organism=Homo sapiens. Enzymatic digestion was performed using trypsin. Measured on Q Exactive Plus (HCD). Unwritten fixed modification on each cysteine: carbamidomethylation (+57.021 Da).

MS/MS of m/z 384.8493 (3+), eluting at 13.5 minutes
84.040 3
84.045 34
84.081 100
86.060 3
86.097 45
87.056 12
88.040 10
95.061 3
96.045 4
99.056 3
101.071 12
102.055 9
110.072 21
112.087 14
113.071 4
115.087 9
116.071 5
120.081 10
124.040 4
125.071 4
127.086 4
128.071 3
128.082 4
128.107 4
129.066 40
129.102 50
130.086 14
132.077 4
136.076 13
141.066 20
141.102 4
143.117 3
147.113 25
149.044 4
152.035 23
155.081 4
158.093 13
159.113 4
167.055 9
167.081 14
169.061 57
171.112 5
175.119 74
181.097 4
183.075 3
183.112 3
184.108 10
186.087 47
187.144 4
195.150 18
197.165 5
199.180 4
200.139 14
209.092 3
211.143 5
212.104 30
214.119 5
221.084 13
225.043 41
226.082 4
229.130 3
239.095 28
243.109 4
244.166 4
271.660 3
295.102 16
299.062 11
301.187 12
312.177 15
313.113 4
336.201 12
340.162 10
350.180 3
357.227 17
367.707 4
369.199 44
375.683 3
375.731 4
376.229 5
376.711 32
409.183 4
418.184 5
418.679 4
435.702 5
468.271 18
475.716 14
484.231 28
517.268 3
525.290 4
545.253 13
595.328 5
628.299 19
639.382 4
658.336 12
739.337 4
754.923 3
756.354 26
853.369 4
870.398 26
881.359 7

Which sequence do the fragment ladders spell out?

The precursor, m/z 384.8493 with charge state 3+, has neutral mass 1151.526 Da.

The y ladder begins at 19.018 (water plus a proton) and is read from the C-terminus:
y1 175.119: +156.101 = R
y2 312.177: +137.058 = H
y3 369.199: +57.022 = G
y4 468.271: +99.072 = V
y5 628.299: +160.028 = C(+57.02)
y6 756.354: +128.055 = Q
y7 870.398: +114.044 = N
Last y ion to MH+: 282.14 = a stretch of undetermined residues

The steps fix [282.14]NQCVGHR, where a mass stands for residues that they leave open.

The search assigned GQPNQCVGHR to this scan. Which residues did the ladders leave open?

The gap of 282.14 is GQP, calculated 282.133.
Total: 1151.525 Da calculated, 1151.526 Da from the precursor.

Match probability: 0.99
Fragment ions: y1 = 175.119; b2-NH3 = 169.061; b2 = 186.087; y3 = 369.199; Imm-Q-NH3 = 84.045; y8^2+ = 484.231; y7 = 870.398; y6 = 756.354; Imm-H = 110.072; y5 = 628.299; y4 = 468.271; y2 = 312.177; y8-NH3^2+ = 475.716; Imm-R-NH3 = 112.087; a2 = 158.093; Imm-Q = 101.071; Imm-N = 87.056; int. QPN = 340.162; y7^2+ = 435.702; y7-NH3 = 853.369; y6-NH3 = 739.337